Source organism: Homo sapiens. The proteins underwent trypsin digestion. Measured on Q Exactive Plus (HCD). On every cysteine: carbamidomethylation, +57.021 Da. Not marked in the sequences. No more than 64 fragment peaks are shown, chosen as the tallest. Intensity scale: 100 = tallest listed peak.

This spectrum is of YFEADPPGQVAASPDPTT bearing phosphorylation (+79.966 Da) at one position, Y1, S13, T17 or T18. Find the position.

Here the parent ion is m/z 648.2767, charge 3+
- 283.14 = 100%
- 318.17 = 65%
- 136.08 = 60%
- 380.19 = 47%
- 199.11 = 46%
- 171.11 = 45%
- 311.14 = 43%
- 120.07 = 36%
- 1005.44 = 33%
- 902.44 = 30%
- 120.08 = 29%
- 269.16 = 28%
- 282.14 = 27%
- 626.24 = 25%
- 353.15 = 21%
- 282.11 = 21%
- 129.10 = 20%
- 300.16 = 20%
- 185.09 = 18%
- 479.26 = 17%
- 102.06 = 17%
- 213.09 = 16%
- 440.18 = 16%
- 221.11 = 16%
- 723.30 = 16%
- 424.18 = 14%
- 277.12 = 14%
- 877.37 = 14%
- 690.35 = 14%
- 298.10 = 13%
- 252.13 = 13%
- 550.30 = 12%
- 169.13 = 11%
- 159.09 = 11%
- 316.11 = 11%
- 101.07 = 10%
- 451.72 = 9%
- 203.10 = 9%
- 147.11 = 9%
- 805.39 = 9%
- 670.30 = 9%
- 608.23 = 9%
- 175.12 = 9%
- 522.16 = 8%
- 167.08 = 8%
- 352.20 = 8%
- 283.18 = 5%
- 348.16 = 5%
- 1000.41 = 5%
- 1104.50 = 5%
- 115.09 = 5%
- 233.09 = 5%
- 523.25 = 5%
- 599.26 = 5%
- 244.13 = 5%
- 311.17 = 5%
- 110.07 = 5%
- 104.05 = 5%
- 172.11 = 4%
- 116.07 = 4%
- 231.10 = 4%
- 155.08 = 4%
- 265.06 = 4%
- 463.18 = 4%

The modification lies on S13, hence YFEADPPGQVAAS(+79.97)PDPTT. It is S13, and not T17, that fits y(2) at 221.11 and y(3) at 318.17. Looking at y(1) at 120.07, y(2) at 221.11 and y(3) at 318.17, the match is with S13, not with T18. Looking at b(2) at 311.14, b(5) at 626.24 and b(9) at 1005.44, the match is with S13, not with Y1.

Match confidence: 99%
Assignments: 101.07 = immonium Q | 102.06 = y(1)-H2O | 120.07 = y(1) | 120.08 = immonium F | 136.08 = immonium Y | 155.08 = int(PG) | 171.11 = int(VA) | 185.09 = int(DP-CO) | 199.11 = int(PT) | 203.10 = y(2)-H2O | 213.09 = int(DP) | 221.11 = y(2) | 252.13 = int(PPG) | 265.06 = int(S(+79.97)P) | 277.12 = int(FE) | 283.14 = a(2) | 298.10 = int(EAD-H2O) | 300.16 = y(3)-H2O | 311.14 = b(2) | 316.11 = int(EAD) | 318.17 = y(3) | 348.16 = int(FEA) | 380.19 = int(PPGQ) | 440.18 = b(3) | 463.18 = int(FEAD) | 479.26 = int(PPGQV) | 550.30 = int(PPGQVA) | 599.26 = y(6)-H3PO4 | 608.23 = b(5)-H2O | 626.24 = b(5) | 670.30 = y(7)-H3PO4 | 723.30 = b(6) | 877.37 = b(8) | 1005.44 = b(9) | 1104.50 = b(10)